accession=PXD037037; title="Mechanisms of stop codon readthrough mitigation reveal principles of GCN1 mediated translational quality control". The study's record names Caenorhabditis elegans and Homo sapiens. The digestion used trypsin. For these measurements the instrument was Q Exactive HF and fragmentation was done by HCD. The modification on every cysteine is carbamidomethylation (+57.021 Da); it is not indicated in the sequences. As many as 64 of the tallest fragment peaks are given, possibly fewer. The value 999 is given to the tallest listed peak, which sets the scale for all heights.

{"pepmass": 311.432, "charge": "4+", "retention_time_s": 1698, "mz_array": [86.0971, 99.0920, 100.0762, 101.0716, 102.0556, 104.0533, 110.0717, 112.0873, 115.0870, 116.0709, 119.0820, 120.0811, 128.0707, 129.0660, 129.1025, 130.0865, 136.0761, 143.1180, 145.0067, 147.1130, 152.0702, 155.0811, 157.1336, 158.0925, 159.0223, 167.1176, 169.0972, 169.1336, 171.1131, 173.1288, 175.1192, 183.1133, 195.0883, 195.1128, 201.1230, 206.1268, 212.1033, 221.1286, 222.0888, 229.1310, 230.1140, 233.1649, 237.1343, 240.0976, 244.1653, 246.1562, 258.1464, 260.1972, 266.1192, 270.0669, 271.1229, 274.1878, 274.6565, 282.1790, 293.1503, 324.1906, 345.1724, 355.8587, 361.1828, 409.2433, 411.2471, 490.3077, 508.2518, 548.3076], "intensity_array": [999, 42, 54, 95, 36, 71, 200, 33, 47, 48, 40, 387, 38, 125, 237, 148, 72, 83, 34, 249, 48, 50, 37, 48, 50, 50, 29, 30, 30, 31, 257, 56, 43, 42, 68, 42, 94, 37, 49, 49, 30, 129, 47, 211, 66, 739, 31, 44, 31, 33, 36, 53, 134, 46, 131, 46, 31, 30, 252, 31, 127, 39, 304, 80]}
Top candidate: VTQPGLVHHVR 0.99
Elemental formula: C55H91N19O14; Calculated mass: 1241.6993 Da; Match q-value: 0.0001; From protein: Peptidase M16 N-terminal domain-containing protein (ucr-2.3, Q9TZ33); Order not fixed by the main ion series: V1-T2, Q3-P4, G5-L6
Ions assigned:
86.0971  Imm-L/I
175.1192  y1
110.0717  Imm-H
274.6565  y4++
411.2471  y3
101.0716  Imm-Q
548.3076  y4
201.1230  b2
183.1133  b2-H2O
274.1878  y2
158.0925  y1-NH3
324.1906  y5++
206.1268  y3++
112.0873  Imm-R-NH3
173.1288  a2
409.2433  y7++